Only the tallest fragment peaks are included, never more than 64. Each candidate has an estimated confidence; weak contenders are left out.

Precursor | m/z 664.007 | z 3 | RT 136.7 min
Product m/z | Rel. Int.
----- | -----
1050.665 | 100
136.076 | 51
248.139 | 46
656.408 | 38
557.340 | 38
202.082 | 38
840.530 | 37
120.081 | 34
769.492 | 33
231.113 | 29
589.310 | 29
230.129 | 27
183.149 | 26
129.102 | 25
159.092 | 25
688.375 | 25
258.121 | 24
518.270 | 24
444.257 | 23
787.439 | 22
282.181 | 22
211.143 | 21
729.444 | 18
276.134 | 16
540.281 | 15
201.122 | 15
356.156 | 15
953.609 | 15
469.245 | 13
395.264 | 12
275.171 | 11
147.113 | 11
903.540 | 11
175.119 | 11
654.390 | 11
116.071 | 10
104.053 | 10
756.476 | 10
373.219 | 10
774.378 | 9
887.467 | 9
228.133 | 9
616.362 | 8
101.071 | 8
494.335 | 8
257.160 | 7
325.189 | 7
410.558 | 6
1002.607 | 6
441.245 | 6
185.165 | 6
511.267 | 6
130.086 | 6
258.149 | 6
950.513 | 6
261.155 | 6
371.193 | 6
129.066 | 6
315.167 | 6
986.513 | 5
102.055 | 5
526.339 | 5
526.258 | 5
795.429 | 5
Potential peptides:
- SNINPLWNTYVVAGWQK (99%)
Calculated mass: 1989.0108 Da; Intensity explained: 29%; Bond coverage: 10 of 16; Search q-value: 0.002; Residues the ladder does not order: S1-N2, N4-P5, L6-T9, G14-W15
Peak assignments: {"101.07": "imm(Q)", "129.10": "y1-18", "130.09": "y1-17", "136.08": "imm(Y)", "147.11": "y1", "159.09": "imm(W)", "202.08": "b2", "228.13": "int. VAG", "257.16": "y2-18", "258.15": "y2-17", "275.17": "y2", "315.17": "b3", "325.19": "int. INP", "511.27": "int. NPLW", "518.27": "y4", "526.26": "b5", "589.31": "y5", "688.38": "y6", "787.44": "y7", "950.51": "y8"}

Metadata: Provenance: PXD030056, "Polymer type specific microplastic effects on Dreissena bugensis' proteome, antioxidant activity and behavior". The sample analysed here came from Dreissena rostriformis bugensis. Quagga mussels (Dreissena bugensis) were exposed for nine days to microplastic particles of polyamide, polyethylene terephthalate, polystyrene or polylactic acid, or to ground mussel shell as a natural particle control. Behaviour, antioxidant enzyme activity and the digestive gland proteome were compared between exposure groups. Sample conditions: material: digestive gland. Enzyme: trypsin. Run on Q Exactive HF-X.